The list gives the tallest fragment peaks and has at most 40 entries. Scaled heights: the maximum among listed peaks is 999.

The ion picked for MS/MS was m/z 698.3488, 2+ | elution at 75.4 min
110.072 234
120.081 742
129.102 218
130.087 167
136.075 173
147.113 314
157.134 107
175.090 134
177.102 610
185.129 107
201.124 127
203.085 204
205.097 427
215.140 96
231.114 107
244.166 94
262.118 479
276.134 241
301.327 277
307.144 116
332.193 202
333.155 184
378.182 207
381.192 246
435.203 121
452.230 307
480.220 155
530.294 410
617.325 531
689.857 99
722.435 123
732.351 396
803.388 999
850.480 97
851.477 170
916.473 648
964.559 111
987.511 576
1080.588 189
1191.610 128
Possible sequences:
  GFGFAIADSPTGQK [99%]
Explained intensity: 70%
Bonds covered: 10 of 13
Source protein: Membrane-associated guanylate kinase, WW and PDZ domain-containing protein 3 (Magi3, Q9EQJ9)
Protein's organism: Mus musculus
Observed mass: 1394.683 Da
Order taken from the database: G1-F2, P10-T11, G12-Q13
Explained peaks: 147.113 -> y1+, 332.193 -> y3+, 530.294 -> y5+, 617.325 -> y6+, 732.351 -> y7+, 803.388 -> y8+, 916.473 -> y9+, 987.511 -> y10+, 205.097 -> b2+, 262.118 -> b3+, 480.220 -> b5+, 129.102 -> y1-H2O+, 130.087 -> y1-NH3+, 177.102 -> a2+, 452.230 -> a5+, 157.134 -> int. AI-CO, 185.129 -> int. AI, 276.134 -> int. GFA, 120.081 -> immonium F

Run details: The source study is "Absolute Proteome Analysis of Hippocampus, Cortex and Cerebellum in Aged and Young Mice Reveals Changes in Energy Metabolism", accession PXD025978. The sample derives from Mus musculus. Sample conditions: strain: C57BL/10J; extract: SDS lysate, MED FASP LysC and trypsin digest. The digestion used trypsin. Fragmentation was carried out by HCD, with Q Exactive HF as the instrument.